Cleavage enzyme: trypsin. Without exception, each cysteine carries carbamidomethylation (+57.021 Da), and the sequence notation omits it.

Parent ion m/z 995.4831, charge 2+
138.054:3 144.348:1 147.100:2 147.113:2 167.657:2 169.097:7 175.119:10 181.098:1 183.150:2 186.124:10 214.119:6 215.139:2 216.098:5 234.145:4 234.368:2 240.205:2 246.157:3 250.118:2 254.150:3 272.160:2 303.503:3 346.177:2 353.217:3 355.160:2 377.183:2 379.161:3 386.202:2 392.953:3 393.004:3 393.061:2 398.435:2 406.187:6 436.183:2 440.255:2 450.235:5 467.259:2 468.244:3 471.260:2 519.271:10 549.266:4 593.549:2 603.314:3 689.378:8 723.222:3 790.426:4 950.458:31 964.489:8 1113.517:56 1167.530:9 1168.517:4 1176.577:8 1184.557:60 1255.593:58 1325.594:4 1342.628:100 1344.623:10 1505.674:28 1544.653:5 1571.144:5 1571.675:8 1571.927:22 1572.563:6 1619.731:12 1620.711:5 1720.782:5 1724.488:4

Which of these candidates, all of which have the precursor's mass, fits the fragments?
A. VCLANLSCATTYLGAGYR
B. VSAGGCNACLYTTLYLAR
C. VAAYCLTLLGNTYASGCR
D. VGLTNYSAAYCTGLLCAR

Candidate D. Tally of matched b and y ions: 1 for A, 2 for B, 1 for C and 13 for D.

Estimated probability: 99%
Ions assigned:
175.119 → y1
246.157 → y2
406.187 → y3
519.271 → y4
689.378 → y6
790.426 → y7
950.458 → y8
1113.517 → y9
1184.557 → y10
1255.593 → y11
1342.628 → y12
1619.731 → y14
1720.782 → y15
1167.530 → y10-NH3
1325.594 → y12-NH3
353.217 → b4-H2O
467.259 → b5-H2O
468.244 → b5-NH3
215.139 → internal-LT
216.098 → internal-TN
254.150 → internal-GLT-H2O
272.160 → internal-GLT
379.161 → internal-TNY
386.202 → internal-GLTN
436.183 → internal-NYSA